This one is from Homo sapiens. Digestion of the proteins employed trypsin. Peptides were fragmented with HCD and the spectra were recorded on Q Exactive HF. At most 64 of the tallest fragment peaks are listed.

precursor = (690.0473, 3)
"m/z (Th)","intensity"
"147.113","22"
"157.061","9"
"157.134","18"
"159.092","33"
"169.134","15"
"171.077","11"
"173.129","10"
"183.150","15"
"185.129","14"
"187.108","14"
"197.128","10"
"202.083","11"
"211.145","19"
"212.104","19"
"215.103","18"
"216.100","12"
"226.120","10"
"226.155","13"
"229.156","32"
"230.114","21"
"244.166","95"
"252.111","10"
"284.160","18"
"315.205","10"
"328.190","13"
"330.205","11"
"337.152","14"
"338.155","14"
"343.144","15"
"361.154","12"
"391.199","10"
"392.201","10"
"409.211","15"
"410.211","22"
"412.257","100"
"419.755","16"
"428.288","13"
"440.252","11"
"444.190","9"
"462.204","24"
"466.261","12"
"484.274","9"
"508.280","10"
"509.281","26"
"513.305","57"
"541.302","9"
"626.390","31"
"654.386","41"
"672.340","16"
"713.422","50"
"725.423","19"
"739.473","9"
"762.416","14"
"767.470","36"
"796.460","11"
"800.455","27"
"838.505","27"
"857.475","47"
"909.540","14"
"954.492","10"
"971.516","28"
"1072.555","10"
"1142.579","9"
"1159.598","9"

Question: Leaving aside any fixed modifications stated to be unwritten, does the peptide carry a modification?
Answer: Negative.

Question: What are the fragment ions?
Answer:
147.113,y_1+ +K
244.166,y_2+ +P
315.205,y_3+ +A
412.257,y_4+ +P
513.305,y_5+ +T
626.390,y_6+ +I
713.422,y_7+ +S
800.455,y_8+ +S
857.475,y_9+ +G
971.516,y_10+ +N
1159.598,y_12+ +ST
211.145,b_2+ +LP
484.274,b_5+ +VSS
654.386,b_7+ +LG
767.470,b_8+ +L
838.505,b_9+ +A
909.540,b_10+ +A
226.155,y_2-H2O+
954.492,y_10-NH3+
1142.579,y_12-NH3+
183.150,a_2+
739.473,a_8+
157.134,internal LA-CO
169.134,internal PV-CO
185.129,internal LA
187.108,internal VS
197.128,internal PV
212.104,internal AAS-H2O
216.100,internal TN
230.114,internal AAS
284.160,internal PVS
541.302,internal PVSSLG

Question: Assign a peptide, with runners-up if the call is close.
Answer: LPVSSLGLAASTNGSSITPAPK (prob. 99%)